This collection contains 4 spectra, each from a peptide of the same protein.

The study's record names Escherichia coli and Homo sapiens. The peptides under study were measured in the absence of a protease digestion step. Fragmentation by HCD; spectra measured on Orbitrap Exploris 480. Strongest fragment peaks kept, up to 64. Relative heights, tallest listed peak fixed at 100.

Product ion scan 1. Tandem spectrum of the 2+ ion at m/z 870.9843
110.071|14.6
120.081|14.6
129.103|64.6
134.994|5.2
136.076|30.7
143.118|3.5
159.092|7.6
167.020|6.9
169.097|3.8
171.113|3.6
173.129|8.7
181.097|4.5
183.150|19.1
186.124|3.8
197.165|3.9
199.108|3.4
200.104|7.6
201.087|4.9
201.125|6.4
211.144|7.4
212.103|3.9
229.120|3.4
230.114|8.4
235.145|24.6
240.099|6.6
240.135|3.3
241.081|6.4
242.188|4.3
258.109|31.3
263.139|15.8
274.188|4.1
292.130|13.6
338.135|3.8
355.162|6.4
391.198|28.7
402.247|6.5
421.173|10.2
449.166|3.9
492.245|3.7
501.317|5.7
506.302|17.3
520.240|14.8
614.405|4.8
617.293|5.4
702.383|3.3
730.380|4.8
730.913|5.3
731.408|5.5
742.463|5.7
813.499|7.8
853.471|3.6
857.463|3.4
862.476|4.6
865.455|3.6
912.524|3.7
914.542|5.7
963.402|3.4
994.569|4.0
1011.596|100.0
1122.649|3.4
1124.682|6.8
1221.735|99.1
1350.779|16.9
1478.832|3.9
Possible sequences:
1) VYQEPIPTAQLVQRV [high]
Fragment ions:
mz,ion
136.076,immonium Y
171.113,internal-PT-CO
181.097,internal-PT-H2O
183.150,internal-PI-CO
199.108,internal-PT
200.104,internal-AQ
211.144,internal-PI
230.114,internal-QE-CO
235.145,a2+
240.099,internal-QE-H2O
258.109,internal-QE
263.139,b2+
274.188,y2+
292.130,internal-YQ
355.162,internal-QEP
391.198,b3+
402.247,y3+
421.173,internal-YQE
492.245,a4+
501.317,y4+
506.302,y9++
520.240,b4+
614.405,y5+
617.293,b5+
702.383,a6+
730.380,b6+
730.913,y13-H2O++
731.408,y13-NH3++
742.463,y6+
813.499,y7+
862.476,prec-NH3++
914.542,y8+
994.569,y9-NH3+
1011.596,y9+
1124.682,y10+
1221.735,y11+
1350.779,y12+
1478.832,y13+

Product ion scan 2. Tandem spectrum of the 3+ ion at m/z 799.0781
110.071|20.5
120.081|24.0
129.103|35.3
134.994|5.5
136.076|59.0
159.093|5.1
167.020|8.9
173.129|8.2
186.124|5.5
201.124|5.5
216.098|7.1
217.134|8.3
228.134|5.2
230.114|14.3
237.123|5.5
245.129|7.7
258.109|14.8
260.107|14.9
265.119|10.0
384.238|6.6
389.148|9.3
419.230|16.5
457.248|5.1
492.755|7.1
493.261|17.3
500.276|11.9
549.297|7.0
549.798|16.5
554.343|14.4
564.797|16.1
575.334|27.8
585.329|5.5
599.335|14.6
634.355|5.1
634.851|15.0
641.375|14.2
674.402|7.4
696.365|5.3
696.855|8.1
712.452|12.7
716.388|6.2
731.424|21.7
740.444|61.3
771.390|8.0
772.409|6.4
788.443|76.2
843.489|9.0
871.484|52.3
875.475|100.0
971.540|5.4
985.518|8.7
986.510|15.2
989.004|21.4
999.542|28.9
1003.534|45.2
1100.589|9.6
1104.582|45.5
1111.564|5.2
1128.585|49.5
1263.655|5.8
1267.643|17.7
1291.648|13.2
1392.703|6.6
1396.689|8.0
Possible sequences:
1) VQRVASVMQEYTQSGGVRPFGV [high]
Fragment ions:
mz,ion
120.081,immonium F
136.076,immonium Y
216.098,internal-QS
217.134,internal-PF-CO
228.134,b2+
230.114,internal-TQ
237.123,internal-YT-CO
245.129,internal-PF
258.109,internal-QE
260.107,internal-MQ
265.119,internal-YT
384.238,b3+
389.148,internal-MQE
419.230,y4+
493.261,y10-H2O++
500.276,b9++
554.343,b5+
564.797,b10++
575.334,y5+
641.375,b6+
674.402,y6+
696.855,b12++
712.452,a7+
731.424,y7+
740.444,b7+
788.443,y8+
843.489,a8+
871.484,b8+
875.475,y9+
985.518,y10-H2O+
986.510,y10-NH3+
989.004,b18++
999.542,b9+
1003.534,y10+
1100.589,a10+
1104.582,y11+
1111.564,b10-NH3+
1128.585,b10+
1263.655,a11+
1267.643,y12+
1291.648,b11+
1392.703,b12+
1396.689,y13+

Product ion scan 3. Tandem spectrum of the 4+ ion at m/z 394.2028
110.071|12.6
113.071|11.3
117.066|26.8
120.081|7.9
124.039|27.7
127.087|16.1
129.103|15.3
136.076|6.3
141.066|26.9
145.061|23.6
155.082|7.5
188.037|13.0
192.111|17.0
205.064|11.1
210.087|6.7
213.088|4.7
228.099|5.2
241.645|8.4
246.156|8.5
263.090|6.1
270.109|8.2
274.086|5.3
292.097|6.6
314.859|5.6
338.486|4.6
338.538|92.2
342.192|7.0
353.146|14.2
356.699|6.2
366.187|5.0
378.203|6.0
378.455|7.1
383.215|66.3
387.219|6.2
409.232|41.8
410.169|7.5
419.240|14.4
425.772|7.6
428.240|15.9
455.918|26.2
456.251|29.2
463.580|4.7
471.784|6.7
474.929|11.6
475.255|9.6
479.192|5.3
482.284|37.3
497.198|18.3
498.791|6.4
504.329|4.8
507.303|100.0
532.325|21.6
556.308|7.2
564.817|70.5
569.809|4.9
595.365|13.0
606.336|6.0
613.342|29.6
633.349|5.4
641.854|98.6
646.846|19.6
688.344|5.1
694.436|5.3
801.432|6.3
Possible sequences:
1) SGM(ox)GPDYRVLVHRA [high]
Fragment ions:
mz,ion
110.071,immonium H
117.066,a2+
127.087,internal-GP-CO
136.076,immonium Y
145.061,b2+
155.082,internal-GP
192.111,y3++
205.064,internal-GM(ox)
213.088,internal-PD
228.099,b3-CH4SO+
241.645,y4++
246.156,y2+
270.109,internal-GPD
274.086,b3-H2O+
292.097,b3+
338.538,y8+++
366.187,y3-NH3+
378.203,prec-CH4SO++++
378.455,prec-CH4SO++++ iso1
383.215,y3+
409.232,y10+++
419.240,internal-YRV
425.772,y7++
428.240,y11+++
482.284,y4+
497.198,b6-CH4SO+
498.791,y8-NH3++
507.303,y8++
532.325,internal-YRVL
556.308,y9-NH3++
564.817,y9++
595.365,y5+
613.342,y10++
641.854,y11++
694.436,y6+

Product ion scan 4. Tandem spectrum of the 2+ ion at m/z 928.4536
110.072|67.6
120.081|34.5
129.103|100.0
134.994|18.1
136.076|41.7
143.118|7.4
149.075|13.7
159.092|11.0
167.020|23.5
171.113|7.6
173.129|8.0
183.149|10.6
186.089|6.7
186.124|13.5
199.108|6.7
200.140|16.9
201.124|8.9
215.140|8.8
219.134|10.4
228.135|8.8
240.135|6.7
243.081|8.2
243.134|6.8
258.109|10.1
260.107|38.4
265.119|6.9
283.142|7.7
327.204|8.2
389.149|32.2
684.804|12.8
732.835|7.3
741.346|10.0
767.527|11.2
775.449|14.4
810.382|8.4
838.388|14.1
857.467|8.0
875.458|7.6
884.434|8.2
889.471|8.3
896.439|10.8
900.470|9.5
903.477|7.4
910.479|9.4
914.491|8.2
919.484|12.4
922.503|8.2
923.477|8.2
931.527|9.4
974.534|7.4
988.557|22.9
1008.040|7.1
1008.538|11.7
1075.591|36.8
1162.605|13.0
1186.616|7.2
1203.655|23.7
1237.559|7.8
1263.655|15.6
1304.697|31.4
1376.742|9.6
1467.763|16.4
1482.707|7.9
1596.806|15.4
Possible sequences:
1) MQEYTQSGGVRPFGVSL [high]
Fragment ions:
mz,ion
120.081,immonium F
136.076,immonium Y
201.124,y2-H2O+
219.134,y2+
243.081,b2-NH3+
258.109,internal-QE
260.107,b2+
265.119,internal-YT
389.149,b3+
732.835,b13-NH3++
741.346,b13++
775.449,y7+
810.382,b15-H2O++
931.527,y9+
988.557,y10+
1075.591,y11+
1186.616,y12-NH3+
1203.655,y12+
1237.559,b11+
1304.697,y13+
1467.763,y14+
1596.806,y15+

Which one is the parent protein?
Proteasome subunit alpha type-2 (PSMA2, P25787, Homo sapiens).

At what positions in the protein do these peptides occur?
SGMGPDYRVLVHRA (77-90), VYQEPIPTAQLVQRV (100-114), VQRVASVMQEYTQSGGVRPFGV (111-132), MQEYTQSGGVRPFGVSL (118-134).

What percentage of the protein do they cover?
Residues covered: 49; residues in the protein: 234; coverage: 21%.